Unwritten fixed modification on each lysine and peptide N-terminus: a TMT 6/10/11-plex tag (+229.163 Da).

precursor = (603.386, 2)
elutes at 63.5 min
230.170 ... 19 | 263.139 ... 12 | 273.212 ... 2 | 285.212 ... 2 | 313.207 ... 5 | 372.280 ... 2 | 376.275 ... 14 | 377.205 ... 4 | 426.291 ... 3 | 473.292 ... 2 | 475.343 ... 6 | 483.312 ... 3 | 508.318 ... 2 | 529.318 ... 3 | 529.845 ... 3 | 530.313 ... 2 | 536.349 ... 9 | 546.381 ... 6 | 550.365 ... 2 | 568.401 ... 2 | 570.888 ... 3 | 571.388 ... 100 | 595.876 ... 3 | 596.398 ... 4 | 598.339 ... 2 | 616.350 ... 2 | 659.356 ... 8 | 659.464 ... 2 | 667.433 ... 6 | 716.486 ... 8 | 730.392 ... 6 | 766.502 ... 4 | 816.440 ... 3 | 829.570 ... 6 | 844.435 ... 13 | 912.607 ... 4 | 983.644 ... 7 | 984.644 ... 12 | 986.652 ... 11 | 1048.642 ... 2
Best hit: M[Oxidation]LGLAVK
Confidence in the match: 90%
Modifications: oxidation on M1; Formula: C49[13C]8H102N10[15N]2O13S; Monoisotopic mass: 1204.7619 Da; Explained intensity: 60%; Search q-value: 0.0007; Precursor neutral mass: 1204.757 Da
Matched peaks: 571.388 = parent-CH4SO^2, 230.170 = whole tag, 376.275 = y1, 716.486 = y5, 667.433 = b5-CH4SO, 546.381 = y3, 829.570 = y6, 475.343 = y2, 596.398 = b4-CH4SO, 766.502 = b6-CH4SO, 377.205 = b1, 426.291 = b2-CH4SO, 483.312 = b3-CH4SO, 659.464 = y4

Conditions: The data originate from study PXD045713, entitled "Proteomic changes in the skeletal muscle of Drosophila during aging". Sample origin: Drosophila melanogaster. Sample conditions: run type: fraction series; strain: w1118; material: thorax (skeletal muscle), male; mixed conditions: age 1 week and 8 weeks; fraction: 7. Digested with trypsin. Instrument and fragmentation method: Orbitrap Fusion, HCD.